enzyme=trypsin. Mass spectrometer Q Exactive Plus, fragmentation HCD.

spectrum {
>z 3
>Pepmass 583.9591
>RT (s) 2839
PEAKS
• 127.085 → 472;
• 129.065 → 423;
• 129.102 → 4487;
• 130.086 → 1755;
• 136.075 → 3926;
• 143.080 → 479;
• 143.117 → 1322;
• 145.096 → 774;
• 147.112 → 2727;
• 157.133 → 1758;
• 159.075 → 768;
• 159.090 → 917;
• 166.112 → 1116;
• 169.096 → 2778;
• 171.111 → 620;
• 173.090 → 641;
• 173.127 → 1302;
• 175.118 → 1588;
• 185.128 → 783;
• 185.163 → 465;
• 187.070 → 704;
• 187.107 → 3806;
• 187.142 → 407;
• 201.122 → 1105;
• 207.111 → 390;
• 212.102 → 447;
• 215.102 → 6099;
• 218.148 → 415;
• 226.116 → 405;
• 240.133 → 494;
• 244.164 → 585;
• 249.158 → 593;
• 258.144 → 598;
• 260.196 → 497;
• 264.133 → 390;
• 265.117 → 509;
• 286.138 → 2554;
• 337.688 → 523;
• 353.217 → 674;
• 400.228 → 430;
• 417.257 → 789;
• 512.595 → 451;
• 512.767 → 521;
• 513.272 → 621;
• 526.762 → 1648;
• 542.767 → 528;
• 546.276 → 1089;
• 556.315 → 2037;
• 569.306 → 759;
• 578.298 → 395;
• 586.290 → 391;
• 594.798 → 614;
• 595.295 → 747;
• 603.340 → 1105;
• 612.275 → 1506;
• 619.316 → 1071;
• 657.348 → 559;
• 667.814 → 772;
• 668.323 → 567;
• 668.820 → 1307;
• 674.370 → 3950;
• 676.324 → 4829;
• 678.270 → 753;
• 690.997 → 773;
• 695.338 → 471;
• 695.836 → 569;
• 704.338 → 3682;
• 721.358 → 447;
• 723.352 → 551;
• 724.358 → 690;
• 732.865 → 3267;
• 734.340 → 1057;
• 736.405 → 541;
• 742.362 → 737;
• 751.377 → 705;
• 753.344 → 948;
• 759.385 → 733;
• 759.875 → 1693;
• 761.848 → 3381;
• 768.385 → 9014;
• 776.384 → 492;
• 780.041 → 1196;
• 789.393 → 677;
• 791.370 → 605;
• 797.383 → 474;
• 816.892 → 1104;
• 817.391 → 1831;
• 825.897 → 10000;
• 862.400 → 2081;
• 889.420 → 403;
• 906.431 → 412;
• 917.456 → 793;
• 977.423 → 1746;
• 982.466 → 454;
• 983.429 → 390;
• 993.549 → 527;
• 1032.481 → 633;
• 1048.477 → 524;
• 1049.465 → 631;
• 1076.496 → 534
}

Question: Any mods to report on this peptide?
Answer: No, nothing to report.

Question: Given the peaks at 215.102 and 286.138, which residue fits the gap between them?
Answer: They sit 71.036 apart, and that matches alanine (A) (residue mass 71.037).

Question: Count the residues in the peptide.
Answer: Length: 14 residues.

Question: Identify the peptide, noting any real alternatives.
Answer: VDALYRDQDAWNRK - secure, 99%

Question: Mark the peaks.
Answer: 129.102 [y(1)-H2O]; 130.086 [y(1)-NH3]; 136.075 [immonium Y]; 147.112 [y(1)]; 157.133 [int(AL-CO)]; 159.075 [int(DA-CO)]; 159.090 [immonium W]; 185.128 [int(AL)]; 187.070 [int(DA)]; 187.107 [a(2)]; 215.102 [b(2)]; 258.144 [a(3)]; 286.138 [b(3)]; 337.688 [y(5)^2]; 400.228 [y(3)-NH3]; 417.257 [y(3)]; 512.595 [y(12)^3]; 594.798 [y(9)^2]; 595.295 [y(9)^2 13C]; 603.340 [y(4)]; 657.348 [y(5)-NH3]; 667.814 [y(10)-NH3^2]; 674.370 [y(5)]; 676.324 [y(10)^2]; 724.358 [y(11)-NH3^2]; 732.865 [y(11)^2]; 759.385 [y(12)-H2O^2]; 759.875 [y(12)-NH3^2]; 768.385 [y(12)^2]; 789.393 [y(6)]; 816.892 [y(13)-H2O^2]; 817.391 [y(13)-NH3^2]; 825.897 [y(13)^2]; 917.456 [y(7)]; 1032.481 [y(8)]; 1076.496 [b(9)]